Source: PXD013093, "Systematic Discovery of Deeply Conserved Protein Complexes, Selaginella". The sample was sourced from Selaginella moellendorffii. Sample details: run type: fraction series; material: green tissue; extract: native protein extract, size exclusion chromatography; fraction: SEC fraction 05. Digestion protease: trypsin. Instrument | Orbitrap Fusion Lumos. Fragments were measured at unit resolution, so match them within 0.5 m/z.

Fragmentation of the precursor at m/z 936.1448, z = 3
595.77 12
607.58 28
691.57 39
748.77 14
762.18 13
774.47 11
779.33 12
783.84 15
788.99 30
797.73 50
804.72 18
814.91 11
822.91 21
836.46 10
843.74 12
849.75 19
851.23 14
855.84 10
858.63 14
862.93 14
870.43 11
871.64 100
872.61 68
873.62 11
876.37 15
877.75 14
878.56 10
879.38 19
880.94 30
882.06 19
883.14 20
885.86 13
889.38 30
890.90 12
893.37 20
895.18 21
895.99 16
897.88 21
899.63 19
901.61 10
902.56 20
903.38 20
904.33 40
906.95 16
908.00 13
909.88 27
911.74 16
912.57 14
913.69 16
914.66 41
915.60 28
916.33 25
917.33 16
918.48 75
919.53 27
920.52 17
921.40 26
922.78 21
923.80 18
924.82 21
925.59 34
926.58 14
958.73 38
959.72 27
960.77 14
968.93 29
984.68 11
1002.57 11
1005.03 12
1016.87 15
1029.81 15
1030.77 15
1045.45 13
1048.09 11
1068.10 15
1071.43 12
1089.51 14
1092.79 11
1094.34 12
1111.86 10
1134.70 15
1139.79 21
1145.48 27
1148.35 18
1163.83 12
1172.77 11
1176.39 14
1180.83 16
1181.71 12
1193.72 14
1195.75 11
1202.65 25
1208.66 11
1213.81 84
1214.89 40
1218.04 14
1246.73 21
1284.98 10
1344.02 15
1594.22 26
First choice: unknown